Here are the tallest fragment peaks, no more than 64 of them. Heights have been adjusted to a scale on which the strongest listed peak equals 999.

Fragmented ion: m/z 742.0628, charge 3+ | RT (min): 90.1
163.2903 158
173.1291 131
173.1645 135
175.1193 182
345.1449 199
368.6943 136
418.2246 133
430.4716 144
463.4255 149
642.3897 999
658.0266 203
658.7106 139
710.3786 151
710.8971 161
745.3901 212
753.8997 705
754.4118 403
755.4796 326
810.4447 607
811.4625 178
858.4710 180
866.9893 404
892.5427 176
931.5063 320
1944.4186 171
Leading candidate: FSQELLSNGELNHLPLKER, almost certain
Monoisotopic mass: 2223.1648 Da
Mass error: +0.8 ppm
Backbone bonds with an ion: 9 of 18
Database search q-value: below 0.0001
Protein: Nucleolar transcription factor 1 (Ubtf, P25976)
Residues: 578-596
Protein's organism: Mus musculus
Order not shown by the fragments: F1-Q3, N8-N12, P15-E18
Assignments: 175.1193 (y1), 642.3897 (y5), 755.4796 (y6), 892.5427 (y7), 710.3786 (y12++), 753.8997 (y13++), 810.4447 (y14++), 866.9893 (y15++), 931.5063 (y16++), 745.3901 (y13-NH3++), 858.4710 (y15-NH3++)

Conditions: The sample comes from Mus musculus. The peptides result from digestion with trypsin. Instrument and fragmentation method: Orbitrap Exploris 480, HCD.